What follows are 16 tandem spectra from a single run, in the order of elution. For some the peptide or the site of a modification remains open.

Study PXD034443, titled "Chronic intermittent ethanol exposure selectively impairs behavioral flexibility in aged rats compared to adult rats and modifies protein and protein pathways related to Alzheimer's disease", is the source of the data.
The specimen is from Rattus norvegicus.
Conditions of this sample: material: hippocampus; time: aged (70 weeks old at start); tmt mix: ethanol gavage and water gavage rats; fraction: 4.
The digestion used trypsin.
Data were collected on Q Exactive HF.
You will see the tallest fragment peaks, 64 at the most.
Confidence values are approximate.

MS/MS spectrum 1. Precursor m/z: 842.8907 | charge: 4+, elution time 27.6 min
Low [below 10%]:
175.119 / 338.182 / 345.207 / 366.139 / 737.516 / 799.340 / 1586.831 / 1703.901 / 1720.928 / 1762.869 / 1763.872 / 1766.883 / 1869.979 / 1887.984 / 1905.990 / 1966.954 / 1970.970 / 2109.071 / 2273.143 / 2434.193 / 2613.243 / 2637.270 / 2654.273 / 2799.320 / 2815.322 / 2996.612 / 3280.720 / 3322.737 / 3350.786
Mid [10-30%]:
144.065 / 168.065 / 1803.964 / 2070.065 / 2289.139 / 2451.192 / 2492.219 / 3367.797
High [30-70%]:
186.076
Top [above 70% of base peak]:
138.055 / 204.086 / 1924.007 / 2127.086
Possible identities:
  [+304.2071]-K[+304.2071]N[+1647.6132]ASNMEYR, probability 90%
Error: -0.6 ppm
Backbone bonds with an ion: 4 of 8
Ion assignments: 1924.007: Y1+, 204.086: HexNAc oxonium, 138.055: HexNAc fragment oxonium, 2127.086: Y2+, 186.076: HexNAc-H2O oxonium, 168.065: HexNAc-2H2O oxonium, 2289.139: Y3+, 144.065: HexNAc fragment oxonium, 2070.065: Y1+Fuc+, 2451.192: Y4+, 1720.928: Y0+, 2273.143: Y2+Fuc+, 366.139: HexHexNAc oxonium, 338.182: y(2)+, 2613.243: Y5+, 737.516: b(1)+, 175.119: y(1)+, 799.340: y(6)+

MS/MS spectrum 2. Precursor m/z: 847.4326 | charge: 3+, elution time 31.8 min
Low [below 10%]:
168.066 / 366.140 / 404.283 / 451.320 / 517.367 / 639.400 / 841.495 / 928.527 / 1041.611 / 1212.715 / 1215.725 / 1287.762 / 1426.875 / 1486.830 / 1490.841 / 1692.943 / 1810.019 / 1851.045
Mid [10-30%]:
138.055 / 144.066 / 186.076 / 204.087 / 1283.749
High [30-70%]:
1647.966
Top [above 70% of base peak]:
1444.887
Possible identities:
  [+304.2071]-VLSTTSTK[+304.2071] with O-linked sugar of composition HexNAc3Hex3 (+1095.397 Da) (unlocalised), probability 90%
Ion assignments: 1444.887: Y0+, 1647.966: Y1+, 204.087: HexNAc oxonium, 186.076: HexNAc-H2O oxonium, 138.055: HexNAc fragment oxonium, 144.066: HexNAc fragment oxonium, 366.140: HexHexNAc oxonium, 168.066: HexNAc-2H2O oxonium, 1041.611: y(7)+, 404.283: b(1)+, 928.527: y(6)+, 517.367: b(2)+, 451.320: y(1)+, 639.400: y(3)+, 841.495: y(5)+

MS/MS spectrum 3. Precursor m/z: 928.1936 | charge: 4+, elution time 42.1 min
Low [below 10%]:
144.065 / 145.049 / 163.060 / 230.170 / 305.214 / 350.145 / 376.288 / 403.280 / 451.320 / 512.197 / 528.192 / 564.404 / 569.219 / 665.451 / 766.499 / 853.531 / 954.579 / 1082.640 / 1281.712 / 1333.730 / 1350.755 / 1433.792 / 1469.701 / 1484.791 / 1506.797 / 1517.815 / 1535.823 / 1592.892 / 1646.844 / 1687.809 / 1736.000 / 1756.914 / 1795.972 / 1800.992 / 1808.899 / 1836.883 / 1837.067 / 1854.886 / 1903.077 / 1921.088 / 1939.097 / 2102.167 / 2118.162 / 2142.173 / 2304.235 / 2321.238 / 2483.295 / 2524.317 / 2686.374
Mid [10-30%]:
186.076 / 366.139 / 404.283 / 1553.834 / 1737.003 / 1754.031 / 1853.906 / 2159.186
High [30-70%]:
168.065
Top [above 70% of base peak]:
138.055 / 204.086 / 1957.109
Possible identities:
  [+304.2071]-VPGNQTSTTLK[+304.2071] carrying about 1956 Da of N-glycan of unsettled composition, probability 90%
Ion assignments: 204.086: HexNAc oxonium, 138.055: HexNAc fragment oxonium, 1957.109: Y1+, 168.065: HexNAc-2H2O oxonium, 186.076: HexNAc-H2O oxonium, 366.139: HexHexNAc oxonium, 404.283: b(1)+, 1754.031: Y0+, 144.065: HexNAc fragment oxonium, 451.320: y(1)+, 1350.755: y(10)+, 564.404: y(2)+, 853.531: y(5)+, 665.451: y(3)+, 376.288: a(1)+, 1333.730: y(10)-NH3+, 766.499: y(4)+, 954.579: y(6)+, 512.197: HexHexNAcFuc oxonium, 305.214: cleaved tag, 1082.640: y(7)+, 528.192: Hex2HexNAc oxonium

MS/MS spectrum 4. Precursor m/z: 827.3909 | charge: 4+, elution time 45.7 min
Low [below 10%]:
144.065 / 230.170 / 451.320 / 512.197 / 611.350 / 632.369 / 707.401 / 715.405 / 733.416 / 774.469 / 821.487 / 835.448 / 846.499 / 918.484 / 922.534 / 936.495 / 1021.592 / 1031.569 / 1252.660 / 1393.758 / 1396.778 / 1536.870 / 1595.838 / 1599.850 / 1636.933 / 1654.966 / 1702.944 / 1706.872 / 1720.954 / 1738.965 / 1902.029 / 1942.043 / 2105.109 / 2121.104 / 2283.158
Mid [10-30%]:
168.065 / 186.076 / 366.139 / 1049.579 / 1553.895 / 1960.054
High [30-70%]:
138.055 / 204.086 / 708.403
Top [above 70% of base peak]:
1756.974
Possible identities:
  [+304.2071]-GGNVTLPC[+57.0215]K[+304.2071] with an N-glycan of about 1753 Da, composition not settled, probability 90%
Ion assignments: 1756.974: Y1+, 204.086: HexNAc oxonium, 138.055: HexNAc fragment oxonium, 708.403: y(3)+, 168.065: HexNAc-2H2O oxonium, 1960.054: Y2+, 186.076: HexNAc-H2O oxonium, 366.139: HexHexNAc oxonium, 1553.895: Y0+, 144.065: HexNAc fragment oxonium, 821.487: y(4)+, 922.534: y(5)+, 451.320: y(1)+, 611.350: y(2)+, 846.499: b(6)+, 632.369: b(4)+, 512.197: HexHexNAcFuc oxonium, 715.405: b(5)-H2O+, 733.416: b(5)+

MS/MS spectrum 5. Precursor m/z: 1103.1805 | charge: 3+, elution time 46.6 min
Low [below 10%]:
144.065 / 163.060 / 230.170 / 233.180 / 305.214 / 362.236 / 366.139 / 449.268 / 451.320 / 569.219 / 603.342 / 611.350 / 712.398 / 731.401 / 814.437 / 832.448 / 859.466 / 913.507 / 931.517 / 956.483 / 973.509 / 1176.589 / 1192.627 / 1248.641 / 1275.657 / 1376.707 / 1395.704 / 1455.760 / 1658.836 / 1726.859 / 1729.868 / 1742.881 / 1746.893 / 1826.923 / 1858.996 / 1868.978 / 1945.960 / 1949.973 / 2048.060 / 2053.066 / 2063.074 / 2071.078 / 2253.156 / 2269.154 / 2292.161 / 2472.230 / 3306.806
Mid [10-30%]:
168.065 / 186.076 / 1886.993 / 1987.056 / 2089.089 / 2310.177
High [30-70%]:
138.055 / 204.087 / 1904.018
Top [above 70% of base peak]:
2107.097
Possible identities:
  [+304.2071]-GSPGQTVN[+1403.5073]FTC[+57.0215]K[+304.2071], probability 90%
Error: +0.1 ppm
Backbone bonds with an ion: 10 of 11
Ion assignments: 2107.097: Y1+, 204.087: HexNAc oxonium, 1904.018: Y0+, 138.055: HexNAc fragment oxonium, 168.065: HexNAc-2H2O oxonium, 186.076: HexNAc-H2O oxonium, 2310.177: Y2+, 712.398: y(3)+, 449.268: b(2)+, 366.139: HexHexNAc oxonium, 611.350: y(2)+, 931.517: b(7)+, 731.401: b(5)+, 832.448: b(6)+, 144.065: HexNAc fragment oxonium, 859.466: y(4)+, 451.320: y(1)+, 973.509: y(5)+, 1192.627: b(9)+, 2472.230: Y3+, 814.437: b(6)-H2O+, 1455.760: y(10)+, 913.507: b(7)-H2O+, 362.236: b(1)+, 1275.657: b(10)-H2O+, 2253.156: Y1+Fuc+, 603.342: b(4)+, 956.483: y(5)-NH3+, 305.214: cleaved tag

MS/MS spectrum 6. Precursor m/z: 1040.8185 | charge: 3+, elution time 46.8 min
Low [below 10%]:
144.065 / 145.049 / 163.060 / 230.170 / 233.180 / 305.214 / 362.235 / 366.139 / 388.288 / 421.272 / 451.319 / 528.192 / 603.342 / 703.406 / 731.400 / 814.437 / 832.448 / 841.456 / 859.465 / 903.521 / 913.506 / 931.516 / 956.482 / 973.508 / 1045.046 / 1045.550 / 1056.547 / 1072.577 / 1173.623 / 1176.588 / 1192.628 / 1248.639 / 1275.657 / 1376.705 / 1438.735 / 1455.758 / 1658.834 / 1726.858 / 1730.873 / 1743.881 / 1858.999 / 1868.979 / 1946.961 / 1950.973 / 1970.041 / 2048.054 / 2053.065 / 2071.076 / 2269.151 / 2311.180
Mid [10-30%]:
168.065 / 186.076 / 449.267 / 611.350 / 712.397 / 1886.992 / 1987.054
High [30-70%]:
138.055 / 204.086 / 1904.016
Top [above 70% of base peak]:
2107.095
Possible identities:
  [+304.2071]-GSPGQTVN[+1216.4229]FTC[+57.0215]K[+304.2071], probability 90%
Error: -0.3 ppm
Backbone bonds with an ion: 10 of 11
Ion assignments: 2107.095: Y1+, 1904.016: Y0+, 204.086: HexNAc oxonium, 138.055: HexNAc fragment oxonium, 168.065: HexNAc-2H2O oxonium, 712.397: y(3)+, 611.350: y(2)+, 186.076: HexNAc-H2O oxonium, 449.267: b(2)+, 1045.550: b(8)+, 832.448: b(6)+, 731.400: b(5)+, 931.516: b(7)+, 859.465: y(4)+, 451.319: y(1)+, 366.139: HexHexNAc oxonium, 814.437: b(6)-H2O+, 973.508: y(5)+, 1192.628: b(9)+, 144.065: HexNAc fragment oxonium, 1455.758: y(10)+, 913.506: b(7)-H2O+, 603.342: b(4)+, 362.235: b(1)+, 528.192: Hex2HexNAc oxonium, 956.482: y(5)-NH3+, 305.214: cleaved tag, 1275.657: b(10)-H2O+, 421.272: a(2)+, 703.406: a(5)+, 903.521: a(7)+, 1438.735: y(10)-NH3+, 1173.623: y(7)+, 841.456: y(4)-H2O+, 1072.577: y(6)+

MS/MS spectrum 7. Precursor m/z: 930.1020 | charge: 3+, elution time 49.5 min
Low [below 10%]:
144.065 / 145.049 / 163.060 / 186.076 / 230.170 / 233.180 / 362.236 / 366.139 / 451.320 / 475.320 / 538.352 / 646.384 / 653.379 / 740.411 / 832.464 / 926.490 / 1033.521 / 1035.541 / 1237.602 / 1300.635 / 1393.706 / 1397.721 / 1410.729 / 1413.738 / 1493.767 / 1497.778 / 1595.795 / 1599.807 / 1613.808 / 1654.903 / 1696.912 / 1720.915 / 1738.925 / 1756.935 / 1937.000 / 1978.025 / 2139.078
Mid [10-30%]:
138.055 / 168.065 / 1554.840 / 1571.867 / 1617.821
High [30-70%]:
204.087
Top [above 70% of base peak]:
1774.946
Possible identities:
  [+304.2071]-GIGN[+1216.4229]WSDSK[+304.2071], probability 90%
Error: +0.4 ppm
Backbone bonds with an ion: 7 of 8
Ion assignments: 1774.946: Y1+, 204.087: HexNAc oxonium, 1571.867: Y0+, 138.055: HexNAc fragment oxonium, 168.065: HexNAc-2H2O oxonium, 186.076: HexNAc-H2O oxonium, 538.352: y(2)+, 1978.025: Y2+, 740.411: y(4)+, 366.139: HexHexNAc oxonium, 653.379: y(3)+, 475.320: b(2)+, 144.065: HexNAc fragment oxonium, 451.320: y(1)+, 926.490: y(5)+, 646.384: b(4)+, 832.464: b(5)+, 362.236: b(1)+

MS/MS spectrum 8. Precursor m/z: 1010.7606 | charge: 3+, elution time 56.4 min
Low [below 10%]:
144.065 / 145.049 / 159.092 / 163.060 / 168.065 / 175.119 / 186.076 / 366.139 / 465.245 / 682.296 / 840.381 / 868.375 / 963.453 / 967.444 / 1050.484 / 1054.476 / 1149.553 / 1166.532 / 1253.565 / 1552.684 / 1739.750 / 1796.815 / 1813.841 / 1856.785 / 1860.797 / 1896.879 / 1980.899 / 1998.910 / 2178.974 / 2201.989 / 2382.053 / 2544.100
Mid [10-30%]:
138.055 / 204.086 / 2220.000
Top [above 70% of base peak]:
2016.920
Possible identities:
  [+304.2071]-C[+57.0215]C[+57.0215]GWVSPSN[+1216.4229]WTR, probability 90%
Error: +0.3 ppm
Backbone bonds with an ion: 6 of 11
Ion assignments: 2016.920: Y1+, 138.055: HexNAc fragment oxonium, 204.086: HexNAc oxonium, 2220.000: Y2+, 1813.841: Y0+, 168.065: HexNAc-2H2O oxonium, 186.076: HexNAc-H2O oxonium, 2382.053: Y3+, 868.375: b(4)+, 967.444: b(5)+, 1054.476: b(6)+, 682.296: b(3)+, 840.381: a(4)+, 366.139: HexHexNAc oxonium, 144.065: HexNAc fragment oxonium, 465.245: b(1)+, 159.092: immonium W, 2544.100: Y4+, 175.119: y(1)+

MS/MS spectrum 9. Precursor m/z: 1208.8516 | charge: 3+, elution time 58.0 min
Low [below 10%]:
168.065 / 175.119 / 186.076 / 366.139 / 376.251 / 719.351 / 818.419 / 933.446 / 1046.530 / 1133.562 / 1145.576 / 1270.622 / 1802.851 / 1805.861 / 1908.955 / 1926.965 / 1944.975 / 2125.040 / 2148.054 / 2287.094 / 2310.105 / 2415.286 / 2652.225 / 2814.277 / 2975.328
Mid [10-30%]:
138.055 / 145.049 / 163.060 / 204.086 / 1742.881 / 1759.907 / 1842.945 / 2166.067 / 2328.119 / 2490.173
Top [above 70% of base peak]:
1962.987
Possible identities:
  [+304.2071]-AN[+1864.6342]HSLDVSFYFR, probability 90%
Error: -0.7 ppm
Backbone bonds with an ion: 8 of 11
Ion assignments: 1962.987: Y1+, 2166.067: Y2+, 2328.119: Y3+, 204.086: HexNAc oxonium, 1759.907: Y0+, 138.055: HexNAc fragment oxonium, 2490.173: Y4+, 818.419: y(6)+, 168.065: HexNAc-2H2O oxonium, 2652.225: Y5+, 186.076: HexNAc-H2O oxonium, 1133.562: y(9)+, 366.139: HexHexNAc oxonium, 933.446: y(7)+, 719.351: y(5)+, 1270.622: y(10)+, 1046.530: y(8)+, 376.251: b(1)+, 175.119: y(1)+

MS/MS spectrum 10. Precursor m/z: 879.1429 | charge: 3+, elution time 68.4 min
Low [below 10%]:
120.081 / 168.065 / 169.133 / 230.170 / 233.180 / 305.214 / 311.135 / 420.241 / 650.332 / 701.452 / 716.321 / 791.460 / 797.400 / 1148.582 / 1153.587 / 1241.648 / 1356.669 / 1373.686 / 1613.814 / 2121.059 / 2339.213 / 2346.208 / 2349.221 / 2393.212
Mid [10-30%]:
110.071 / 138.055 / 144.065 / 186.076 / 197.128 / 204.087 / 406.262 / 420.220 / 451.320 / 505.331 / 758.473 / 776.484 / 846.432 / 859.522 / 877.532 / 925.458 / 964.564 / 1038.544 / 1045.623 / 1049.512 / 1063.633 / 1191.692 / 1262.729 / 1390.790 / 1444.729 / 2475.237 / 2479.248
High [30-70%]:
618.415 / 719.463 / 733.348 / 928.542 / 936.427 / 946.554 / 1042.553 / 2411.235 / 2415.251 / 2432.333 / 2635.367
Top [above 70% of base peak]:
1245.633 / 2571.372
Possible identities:
  [+304.2071]-TVLTGTSVQAQPVLPTDSASR, carrying O-linked sugar of composition HexNAc1 (+203.079 Da) at an undetermined site, probability 90%
Ion assignments: 1042.553: y(10)+, 946.554: b(7)-H2O+, 618.415: b(3)+, 2432.333: Y0+, 733.348: y(7)+, 719.463: b(4)+, 1045.623: b(8)-H2O+, 964.564: b(7)+, 138.055: HexNAc fragment oxonium, 420.220: y(4)+, 186.076: HexNAc-H2O oxonium, 144.065: HexNAc fragment oxonium, 877.532: b(6)+, 204.087: HexNAc oxonium, 1262.729: b(10)+, 505.331: b(2)+, 776.484: b(5)+, 1063.633: b(8)+, 758.473: b(5)-H2O+, 846.432: y(8)+, 859.522: b(6)-H2O+, 1191.692: b(9)+, 406.262: b(1)+, 1390.790: b(11)+, 197.128: int(PV), 1241.648: y(12)+, 169.133: int(PV-CO), 1153.587: y(11)-NH3+, 305.214: cleaved tag, 701.452: b(4)-H2O+, 168.065: HexNAc-2H2O oxonium, 716.321: y(7)-NH3+

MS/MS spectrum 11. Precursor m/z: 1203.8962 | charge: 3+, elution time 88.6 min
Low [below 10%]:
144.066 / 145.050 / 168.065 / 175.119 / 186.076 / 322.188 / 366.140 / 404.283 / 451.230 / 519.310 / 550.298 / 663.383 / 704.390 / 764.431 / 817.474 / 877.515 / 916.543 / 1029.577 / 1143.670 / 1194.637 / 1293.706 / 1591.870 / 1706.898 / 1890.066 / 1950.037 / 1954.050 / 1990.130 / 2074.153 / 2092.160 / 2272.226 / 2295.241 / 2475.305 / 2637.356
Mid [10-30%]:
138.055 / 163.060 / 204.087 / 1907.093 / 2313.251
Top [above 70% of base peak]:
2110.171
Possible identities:
  [+304.2071]-VDGQLVN[+1702.5813]LTLVEFR, probability 90%
Error: +0.2 ppm
Backbone bonds with an ion: 12 of 13
Ion assignments: 2110.171: Y1+, 204.087: HexNAc oxonium, 138.055: HexNAc fragment oxonium, 1907.093: Y0+, 2313.251: Y2+, 168.065: HexNAc-2H2O oxonium, 2475.305: Y3+, 186.076: HexNAc-H2O oxonium, 519.310: b(2)+, 704.390: b(4)+, 366.140: HexHexNAc oxonium, 817.474: b(5)+, 916.543: b(6)+, 764.431: y(6)+, 322.188: y(2)+, 451.230: y(3)+, 404.283: b(1)+, 2637.356: Y4+, 550.298: y(4)+, 663.383: y(5)+, 1143.670: b(8)+, 144.066: HexNAc fragment oxonium, 877.515: y(7)+, 175.119: y(1)+

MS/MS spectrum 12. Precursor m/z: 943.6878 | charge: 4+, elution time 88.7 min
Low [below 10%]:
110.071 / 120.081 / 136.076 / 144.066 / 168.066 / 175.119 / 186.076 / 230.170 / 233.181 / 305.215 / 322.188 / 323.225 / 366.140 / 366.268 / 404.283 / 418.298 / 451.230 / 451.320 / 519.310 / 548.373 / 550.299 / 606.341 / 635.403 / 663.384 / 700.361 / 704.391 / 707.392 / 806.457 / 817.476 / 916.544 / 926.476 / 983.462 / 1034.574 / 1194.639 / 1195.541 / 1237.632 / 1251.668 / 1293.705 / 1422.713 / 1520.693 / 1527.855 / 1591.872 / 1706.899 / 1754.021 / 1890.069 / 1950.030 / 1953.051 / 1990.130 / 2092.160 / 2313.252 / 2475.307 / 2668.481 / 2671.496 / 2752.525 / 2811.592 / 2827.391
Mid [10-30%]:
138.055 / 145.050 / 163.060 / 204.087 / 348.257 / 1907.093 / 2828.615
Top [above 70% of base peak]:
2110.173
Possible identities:
  [+304.2071]-VDGQLVN[+1864.6342]LTLVEFR, probability 90%
Error: +0.8 ppm
Backbone bonds with an ion: 10 of 13
Ion assignments: 2110.173: Y1+, 204.087: HexNAc oxonium, 1907.093: Y0+, 138.055: HexNAc fragment oxonium, 168.066: HexNAc-2H2O oxonium, 2313.252: Y2+, 704.391: b(4)+, 186.076: HexNAc-H2O oxonium, 404.283: b(1)+, 366.140: HexHexNAc oxonium, 305.215: cleaved tag, 817.476: b(5)+, 120.081: immonium F, 2475.307: Y3+, 519.310: b(2)+, 916.544: b(6)+, 550.299: y(4)+, 663.384: y(5)+, 322.188: y(2)+, 175.119: y(1)+, 144.066: HexNAc fragment oxonium, 451.230: y(3)+

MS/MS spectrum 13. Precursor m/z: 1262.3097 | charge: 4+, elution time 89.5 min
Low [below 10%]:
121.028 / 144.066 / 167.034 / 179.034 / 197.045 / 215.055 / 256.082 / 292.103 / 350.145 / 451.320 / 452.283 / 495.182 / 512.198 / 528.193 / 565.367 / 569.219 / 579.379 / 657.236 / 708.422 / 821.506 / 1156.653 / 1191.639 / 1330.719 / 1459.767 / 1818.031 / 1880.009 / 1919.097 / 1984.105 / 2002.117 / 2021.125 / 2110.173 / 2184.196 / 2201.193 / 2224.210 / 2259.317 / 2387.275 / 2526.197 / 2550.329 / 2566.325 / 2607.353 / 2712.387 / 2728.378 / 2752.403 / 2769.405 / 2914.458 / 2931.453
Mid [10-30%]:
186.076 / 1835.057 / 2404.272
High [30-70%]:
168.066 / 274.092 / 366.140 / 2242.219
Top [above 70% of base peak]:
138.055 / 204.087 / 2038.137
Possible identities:
  [+304.2071]-FIN[+3210.1373]STFLEQK[+304.2071] picked at isotope +1, probability 90%
Backbone bonds with an ion: 7 of 9
Ion assignments: 2038.137: Y1+, 204.087: HexNAc oxonium, 138.055: HexNAc fragment oxonium, 366.140: HexHexNAc oxonium, 168.066: HexNAc-2H2O oxonium, 274.092: NeuAc-H2O oxonium, 186.076: HexNAc-H2O oxonium, 1835.057: Y0+, 292.103: NeuAc oxonium, 2184.196: Y1+Fuc+, 144.066: HexNAc fragment oxonium, 512.198: HexHexNAcFuc oxonium, 2387.275: Y2+Fuc+, 451.320: y(1)+, 579.379: y(2)+, 708.422: y(3)+, 657.236: HexHexNAcNeuAc oxonium, 821.506: y(4)+, 528.193: Hex2HexNAc oxonium, 452.283: b(1)+, 565.367: b(2)+, 1156.653: y(7)+

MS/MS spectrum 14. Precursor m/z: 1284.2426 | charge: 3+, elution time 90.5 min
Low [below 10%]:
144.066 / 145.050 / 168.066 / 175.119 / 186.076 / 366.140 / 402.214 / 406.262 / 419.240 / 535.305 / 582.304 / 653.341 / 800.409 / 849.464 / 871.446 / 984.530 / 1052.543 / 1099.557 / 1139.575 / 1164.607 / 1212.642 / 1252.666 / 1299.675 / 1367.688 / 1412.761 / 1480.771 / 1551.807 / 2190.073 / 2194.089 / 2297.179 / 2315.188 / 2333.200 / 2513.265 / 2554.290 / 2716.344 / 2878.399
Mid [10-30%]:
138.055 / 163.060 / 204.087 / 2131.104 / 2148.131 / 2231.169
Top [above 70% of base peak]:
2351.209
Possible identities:
  [+304.2071]-TESN[+1702.5813]LSIDIAFAYPFR, probability 90%
Error: +0.6 ppm
Backbone bonds with an ion: 13 of 15
Ion assignments: 2351.209: Y1+, 204.087: HexNAc oxonium, 138.055: HexNAc fragment oxonium, 2148.131: Y0+, 2554.290: Y2+, 168.066: HexNAc-2H2O oxonium, 984.530: y(8)+, 186.076: HexNAc-H2O oxonium, 366.140: HexHexNAc oxonium, 1099.557: y(9)+, 2716.344: Y3+, 871.446: y(7)+, 800.409: y(6)+, 1299.675: y(11)+, 419.240: y(3)+, 582.304: y(4)+, 653.341: y(5)+, 1212.642: y(10)+, 144.066: HexNAc fragment oxonium, 849.464: b(5)+, 2878.399: Y4+, 535.305: b(2)+, 1164.607: b(8)+, 175.119: y(1)+, 1412.761: y(12)+, 406.262: b(1)+, 402.214: y(3)-NH3+

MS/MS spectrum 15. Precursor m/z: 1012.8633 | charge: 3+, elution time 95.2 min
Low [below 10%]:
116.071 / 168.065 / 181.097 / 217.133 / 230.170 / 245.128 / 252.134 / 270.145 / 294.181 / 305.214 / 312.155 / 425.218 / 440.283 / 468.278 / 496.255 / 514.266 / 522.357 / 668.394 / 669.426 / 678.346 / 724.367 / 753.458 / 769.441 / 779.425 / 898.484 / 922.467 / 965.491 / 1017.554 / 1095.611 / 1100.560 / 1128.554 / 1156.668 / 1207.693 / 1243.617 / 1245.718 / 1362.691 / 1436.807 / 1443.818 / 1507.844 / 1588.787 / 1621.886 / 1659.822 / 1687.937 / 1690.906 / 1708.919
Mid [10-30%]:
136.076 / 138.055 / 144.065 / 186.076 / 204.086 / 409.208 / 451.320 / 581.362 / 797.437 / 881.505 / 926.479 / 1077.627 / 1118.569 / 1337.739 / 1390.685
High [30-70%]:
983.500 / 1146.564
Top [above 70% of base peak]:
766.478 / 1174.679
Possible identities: unidentified

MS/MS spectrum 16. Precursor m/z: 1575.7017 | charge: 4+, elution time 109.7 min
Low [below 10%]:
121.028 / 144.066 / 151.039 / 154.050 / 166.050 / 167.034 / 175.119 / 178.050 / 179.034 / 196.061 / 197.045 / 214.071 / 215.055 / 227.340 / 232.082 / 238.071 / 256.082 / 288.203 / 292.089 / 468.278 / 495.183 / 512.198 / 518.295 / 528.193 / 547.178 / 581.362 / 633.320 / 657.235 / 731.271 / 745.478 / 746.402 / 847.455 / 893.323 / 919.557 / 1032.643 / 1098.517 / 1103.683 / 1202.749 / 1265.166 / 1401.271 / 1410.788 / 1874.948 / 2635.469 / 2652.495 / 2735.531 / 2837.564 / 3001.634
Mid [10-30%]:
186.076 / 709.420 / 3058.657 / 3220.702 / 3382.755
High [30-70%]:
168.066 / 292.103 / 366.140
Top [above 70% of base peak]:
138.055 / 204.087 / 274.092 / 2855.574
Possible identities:
  [+304.2071]-YLQPLLAVQFTNLTLDTEIR carrying about 3647 Da of N-glycan of unsettled composition, probability 90%
Ion assignments: 204.087: HexNAc oxonium, 2855.574: Y1+, 274.092: NeuAc-H2O oxonium, 138.055: HexNAc fragment oxonium, 366.140: HexHexNAc oxonium, 168.066: HexNAc-2H2O oxonium, 292.103: NeuAc oxonium, 186.076: HexNAc-H2O oxonium, 3058.657: Y2+, 3382.755: Y4+, 709.420: b(3)+, 3220.702: Y3+, 2652.495: Y0+, 3001.634: Y1+Fuc+, 657.235: HexHexNAcNeuAc oxonium, 144.066: HexNAc fragment oxonium, 1032.643: b(6)+, 1202.749: b(8)+, 528.193: Hex2HexNAc oxonium, 512.198: HexHexNAcFuc oxonium, 847.455: y(7)+, 175.119: y(1)+, 581.362: b(2)+, 919.557: b(5)+, 1103.683: b(7)+, 518.295: y(4)+, 633.320: y(5)+, 468.278: b(1)+, 746.402: y(6)+, 288.203: y(2)+